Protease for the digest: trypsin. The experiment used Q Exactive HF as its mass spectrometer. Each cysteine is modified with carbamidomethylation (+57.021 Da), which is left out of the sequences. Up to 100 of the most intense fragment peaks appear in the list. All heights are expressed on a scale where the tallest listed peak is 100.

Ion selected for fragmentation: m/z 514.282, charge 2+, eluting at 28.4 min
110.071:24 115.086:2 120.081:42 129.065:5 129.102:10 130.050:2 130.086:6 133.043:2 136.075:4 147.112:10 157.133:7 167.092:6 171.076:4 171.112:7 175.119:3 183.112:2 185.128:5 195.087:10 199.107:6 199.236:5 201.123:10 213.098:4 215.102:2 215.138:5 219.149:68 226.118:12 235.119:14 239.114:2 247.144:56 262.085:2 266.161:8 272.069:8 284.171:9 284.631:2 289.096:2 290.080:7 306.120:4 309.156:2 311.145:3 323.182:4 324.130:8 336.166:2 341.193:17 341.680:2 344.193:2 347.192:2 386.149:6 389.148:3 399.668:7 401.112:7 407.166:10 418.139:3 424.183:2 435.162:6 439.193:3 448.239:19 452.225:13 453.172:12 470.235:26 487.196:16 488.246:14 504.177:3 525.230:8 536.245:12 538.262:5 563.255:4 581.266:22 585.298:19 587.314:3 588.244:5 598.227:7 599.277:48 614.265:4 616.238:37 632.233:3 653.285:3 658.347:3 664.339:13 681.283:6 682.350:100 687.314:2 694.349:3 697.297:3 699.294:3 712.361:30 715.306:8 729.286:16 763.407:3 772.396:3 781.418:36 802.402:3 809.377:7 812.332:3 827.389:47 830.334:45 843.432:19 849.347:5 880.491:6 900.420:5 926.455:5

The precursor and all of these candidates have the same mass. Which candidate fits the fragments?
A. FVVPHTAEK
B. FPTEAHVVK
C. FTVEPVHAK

Option: A; peptide: FVVPHTAEK. In terms of matched b and y ions, the counts are 10 for A, 2 for B and 2 for C.

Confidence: 99%
Peaks accounted for: 682.35 = y6 | 219.15 = a2 | 247.14 = b2 | 120.08 = imm. F | 781.42 = y7 | 110.07 = imm. H | 585.30 = y5 | 448.24 = y4 | 341.19 = b6^2+ | 664.34 = y6-H2O | 536.25 = internal PHTAE | 129.10 = y1-H2O | 147.11 = y1 | 130.09 = y1-NH3 | 880.49 = y8 | 439.19 = internal HTAE | 763.41 = y7-H2O | 336.17 = internal PHT | 341.68 = y6^2+ | 347.19 = y3
Probable second peptide in the scan: TPQCEVDLEEGHK, 3+, precursor 514.57. Ions: 199.11 = b2 | 284.17 = y2 | 470.24 = y4 | 487.20 = b4 | 599.28 = y5 | 616.24 = b5 | 712.36 = y6 | 715.31 = b6 | 827.39 = y7 | 830.33 = b7 | 926.46 = y8